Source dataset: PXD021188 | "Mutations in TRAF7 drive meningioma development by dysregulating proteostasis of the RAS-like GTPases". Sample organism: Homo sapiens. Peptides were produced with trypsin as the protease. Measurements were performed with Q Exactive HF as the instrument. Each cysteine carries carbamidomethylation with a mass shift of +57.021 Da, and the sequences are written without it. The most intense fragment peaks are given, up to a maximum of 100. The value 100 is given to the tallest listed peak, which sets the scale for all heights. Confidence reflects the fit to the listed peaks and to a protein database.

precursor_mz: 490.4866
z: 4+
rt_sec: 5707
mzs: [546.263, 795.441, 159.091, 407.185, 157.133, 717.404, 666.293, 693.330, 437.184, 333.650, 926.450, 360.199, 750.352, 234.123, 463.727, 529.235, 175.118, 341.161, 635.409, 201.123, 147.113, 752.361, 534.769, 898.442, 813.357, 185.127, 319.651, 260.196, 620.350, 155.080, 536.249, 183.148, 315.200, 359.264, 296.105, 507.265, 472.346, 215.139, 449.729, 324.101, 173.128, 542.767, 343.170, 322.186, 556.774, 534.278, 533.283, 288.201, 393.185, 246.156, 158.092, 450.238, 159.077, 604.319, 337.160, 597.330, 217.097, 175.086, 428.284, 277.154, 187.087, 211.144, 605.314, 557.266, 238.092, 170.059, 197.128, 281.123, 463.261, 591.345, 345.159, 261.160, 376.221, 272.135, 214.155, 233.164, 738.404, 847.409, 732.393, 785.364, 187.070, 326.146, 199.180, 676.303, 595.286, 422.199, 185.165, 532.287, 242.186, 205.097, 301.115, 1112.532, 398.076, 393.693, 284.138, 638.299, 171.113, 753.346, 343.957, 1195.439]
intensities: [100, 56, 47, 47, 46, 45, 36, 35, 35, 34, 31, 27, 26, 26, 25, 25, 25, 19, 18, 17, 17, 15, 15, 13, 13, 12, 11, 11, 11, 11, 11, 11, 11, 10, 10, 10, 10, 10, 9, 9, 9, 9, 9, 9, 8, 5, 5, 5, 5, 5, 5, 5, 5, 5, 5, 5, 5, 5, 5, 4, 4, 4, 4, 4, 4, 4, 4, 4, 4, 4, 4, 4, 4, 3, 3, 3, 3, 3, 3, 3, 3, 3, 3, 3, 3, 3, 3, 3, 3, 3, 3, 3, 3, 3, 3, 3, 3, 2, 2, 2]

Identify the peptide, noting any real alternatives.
{"RDEAGHFLWPGFGENAR": "99%"}

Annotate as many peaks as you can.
[(175.118, "y1+"), (246.156, "y2+"), (360.199, "y3+"), (546.263, "y5+"), (693.330, "y6+"), (750.352, "y7+"), (847.409, "y8+"), (272.135, "b2+"), (529.235, "b5+"), (666.293, "b6+"), (333.650, "b6++"), (813.357, "b7+"), (407.185, "b7++"), (926.450, "b8+"), (463.727, "b8++"), (1112.532, "b9+"), (158.092, "y1-NH3+"), (343.170, "y3-NH3+"), (676.303, "y6-NH3+"), (638.299, "a6+"), (785.364, "a7+"), (155.080, "internal PG"), (159.077, "internal GE-CO"), (187.070, "internal GE"), (205.097, "internal GF"), (233.164, "internal FL-CO"), (261.160, "internal FL"), (284.138, "internal WP"), (301.115, "internal GEN"), (341.161, "internal WPG"), (159.091, "imm. W")]